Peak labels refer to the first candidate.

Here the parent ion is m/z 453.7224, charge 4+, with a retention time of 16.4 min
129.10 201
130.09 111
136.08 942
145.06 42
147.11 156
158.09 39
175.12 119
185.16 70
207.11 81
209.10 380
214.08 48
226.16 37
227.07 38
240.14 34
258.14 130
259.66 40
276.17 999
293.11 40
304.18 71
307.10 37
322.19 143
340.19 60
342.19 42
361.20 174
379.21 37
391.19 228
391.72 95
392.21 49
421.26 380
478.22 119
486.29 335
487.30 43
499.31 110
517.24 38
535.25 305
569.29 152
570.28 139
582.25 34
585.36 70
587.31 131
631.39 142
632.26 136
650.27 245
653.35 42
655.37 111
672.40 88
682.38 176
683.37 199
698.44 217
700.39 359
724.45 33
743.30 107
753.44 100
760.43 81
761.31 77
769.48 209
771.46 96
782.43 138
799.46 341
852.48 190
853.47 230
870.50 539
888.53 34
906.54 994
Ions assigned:
175.12 y1 +R
276.17 y2 +T
391.19 y3 +D
478.22 y4 +S
535.25 y5 +G
650.27 y6 +D
379.21 b3 +QIH
587.31 b5 +HA
700.39 b6 +L
799.46 b7 +V
870.50 b8 +A
158.09 y1-NH3
517.24 y5-H2O
632.26 y6-H2O
761.31 y7-H2O
361.20 b3-H2O
569.29 b5-H2O
570.28 b5-NH3
682.38 b6-H2O
683.37 b6-NH3
342.19 b6-NH3^2
782.43 b7-NH3
391.72 b7-NH3^2
852.48 b8-H2O
853.47 b8-NH3
771.46 a7
145.06 internal GS
209.10 internal HA
293.11 internal YE
322.19 internal HAL
421.26 internal HALV
136.08 immonium Y
Peptide call: QIHHALVAYEDGSDTR
Probability correct: 0.99
Lower-ranked matches: none in contention
Modifications: none; Precursor mass error: +0.4 ppm; Share of listed intensity explained: 65%; Backbone bonds with an ion: 11 of 15; Protein: Cryptochrome DASH (SMACR_01274, A0A8S8ZWB4); Protein positions: 316-331; Organism: Sordaria macrospora

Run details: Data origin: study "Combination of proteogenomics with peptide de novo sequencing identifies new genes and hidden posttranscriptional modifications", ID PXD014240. Organism(s): Sordaria macrospora. The sample: strain: R19027 (wild type); genotype: wild type; genome: PRJNA391581; material: mycelium; time: 7 days; medium: BMM liquid medium; method: trypsin digestion, pH 8. The protein sample was treated with trypsin for digestion.